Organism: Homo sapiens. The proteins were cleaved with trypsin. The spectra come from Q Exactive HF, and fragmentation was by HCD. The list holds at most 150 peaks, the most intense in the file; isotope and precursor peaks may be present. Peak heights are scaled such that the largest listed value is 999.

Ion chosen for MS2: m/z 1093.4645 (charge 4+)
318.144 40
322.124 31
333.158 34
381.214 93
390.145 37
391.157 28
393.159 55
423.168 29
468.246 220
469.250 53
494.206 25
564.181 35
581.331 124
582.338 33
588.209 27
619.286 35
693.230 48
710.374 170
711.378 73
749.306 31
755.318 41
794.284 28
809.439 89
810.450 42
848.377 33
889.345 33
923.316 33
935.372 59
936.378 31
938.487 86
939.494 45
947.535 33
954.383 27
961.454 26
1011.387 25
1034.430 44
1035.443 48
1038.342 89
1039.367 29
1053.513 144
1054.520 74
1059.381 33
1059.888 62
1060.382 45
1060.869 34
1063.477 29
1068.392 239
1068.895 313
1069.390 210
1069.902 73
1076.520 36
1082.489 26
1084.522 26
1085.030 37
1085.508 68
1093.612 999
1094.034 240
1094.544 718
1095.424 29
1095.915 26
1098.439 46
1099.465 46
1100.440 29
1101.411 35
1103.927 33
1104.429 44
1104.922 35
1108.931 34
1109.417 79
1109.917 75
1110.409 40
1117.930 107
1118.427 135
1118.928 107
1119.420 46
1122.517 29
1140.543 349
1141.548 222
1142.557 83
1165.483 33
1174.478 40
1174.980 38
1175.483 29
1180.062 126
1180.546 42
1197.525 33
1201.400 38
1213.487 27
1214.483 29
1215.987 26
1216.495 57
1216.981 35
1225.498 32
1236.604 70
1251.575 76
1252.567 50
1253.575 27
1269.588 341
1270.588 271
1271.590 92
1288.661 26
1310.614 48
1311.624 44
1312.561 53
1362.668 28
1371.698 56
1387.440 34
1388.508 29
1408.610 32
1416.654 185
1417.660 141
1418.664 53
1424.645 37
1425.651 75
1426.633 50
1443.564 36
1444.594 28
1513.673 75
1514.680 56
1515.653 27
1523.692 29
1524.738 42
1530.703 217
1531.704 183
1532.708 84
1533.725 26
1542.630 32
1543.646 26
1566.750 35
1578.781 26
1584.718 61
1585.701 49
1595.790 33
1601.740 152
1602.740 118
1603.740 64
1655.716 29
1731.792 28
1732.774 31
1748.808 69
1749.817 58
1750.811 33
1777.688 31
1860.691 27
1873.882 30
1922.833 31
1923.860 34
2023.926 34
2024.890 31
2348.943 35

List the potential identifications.
1. TC(pam)NC(pam)ETEDYGEKFDENDVITC(pam)FANFESDEVELSYAK: 99%

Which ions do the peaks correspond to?
int C(pam)F	322.124
int FAN	333.158
y3	381.214
b3	390.145
int C(pam)FA	393.159
int TC(pam)F	423.168
y4	468.246
y4 iso1	469.250
int TC(pam)FA	494.206
b4	564.181
y5	581.331
y5 iso1	582.338
b5	693.230
y6	710.374
y6 iso1	711.378
b6	794.284
y7	809.439
y7 iso1	810.450
b14 2+	889.345
b7	923.316
y8	938.487
y8 iso1	939.494
b8	1038.342
y9	1053.513
y9 iso1	1054.520
b17-H2O 2+	1059.381
b17-NH3 2+	1059.888
b17-NH3 2+ iso1	1060.382
b17 2+	1068.392
b17 2+ iso1	1068.895
b17 2+ iso2	1069.390
b18-H2O 2+	1108.931
b18-NH3 2+	1109.417
b18-NH3 2+ iso1	1109.917
b18-NH3 2+ iso2	1110.409
b18 2+	1117.930
b18 2+ iso1	1118.427
b18 2+ iso2	1118.928
b18 2+ iso3	1119.420
y10-H2O	1122.517
y10	1140.543
y10 iso1	1141.548
y10 iso2	1142.557
b19-H2O 2+	1165.483
b19 2+	1174.478
b19 2+ iso1	1174.980
b19 2+ iso2	1175.483
b9	1201.400
b20-H2O 2+	1215.987
b20-NH3 2+	1216.495
y11-H2O	1251.575
y11	1269.588
y11 iso1	1270.588
y11 iso2	1271.590
y12	1416.654
y12 iso1	1417.660
y12 iso2	1418.664
y13-NH3	1513.673
y13-NH3 iso1	1514.680
y13	1530.703
y13 iso1	1531.704
y13 iso2	1532.708
b25-H2O 2+	1542.630
y14-NH3	1584.718
y27 2+	1585.701
y14	1601.740
y14 iso1	1602.740
y14 iso2	1603.740
y15-NH3	1731.792
y15	1748.808
y15 iso1	1749.817
y15 iso2	1750.811
b14	1777.688
y16	1922.833
y17	2023.926

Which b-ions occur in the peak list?
b3, b4, b5, b6, b7, b8, b9, b14, b17, b18 and b19.

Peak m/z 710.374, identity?
Peak at m/z 710.374, assigned y6: the last 6 residues (ELSYAK), charge 1+.

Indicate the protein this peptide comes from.
Heterogeneous nuclear ribonucleoprotein U (HNRNPU, Q00839), residues 388 to 423.

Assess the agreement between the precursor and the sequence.
The m/z calculates to 1093.4607, so the error is +3.5 ppm.